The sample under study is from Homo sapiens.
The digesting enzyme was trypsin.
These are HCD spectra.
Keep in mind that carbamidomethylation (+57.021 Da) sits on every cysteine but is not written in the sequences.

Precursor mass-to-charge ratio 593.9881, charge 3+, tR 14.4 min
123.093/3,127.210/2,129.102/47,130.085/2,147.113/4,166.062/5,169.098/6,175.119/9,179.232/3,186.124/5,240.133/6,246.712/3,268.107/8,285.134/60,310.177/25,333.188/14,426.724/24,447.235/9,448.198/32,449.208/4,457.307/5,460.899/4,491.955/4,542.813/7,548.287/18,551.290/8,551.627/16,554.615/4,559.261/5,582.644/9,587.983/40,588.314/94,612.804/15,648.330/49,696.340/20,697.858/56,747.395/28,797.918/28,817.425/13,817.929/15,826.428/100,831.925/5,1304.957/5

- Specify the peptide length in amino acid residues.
  A total of 16 residues.

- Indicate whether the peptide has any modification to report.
  Nope.

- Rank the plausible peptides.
  KGTVVAEKDRPHEGTR
Estimated confidence: near certain

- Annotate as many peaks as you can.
  169.098 = b2-NH3 | 175.119 = y1 | 186.124 = b2 | 333.188 = y3 | 426.724 = y7^2 | 542.813 = b10^2 | 548.287 = y9^2 | 551.290 = y15^3 | 551.627 = y15^3 iso1 | 587.983 = precursor-H2O^3 | 588.314 = precursor-NH3^3 | 612.804 = y10^2 | 648.330 = y11^2 | 696.340 = y6 | 697.858 = y12^2 | 747.395 = y13^2 | 797.918 = y14^2 | 817.425 = y15-H2O^2 | 817.929 = y15-H2O^2 iso1 | 826.428 = y15^2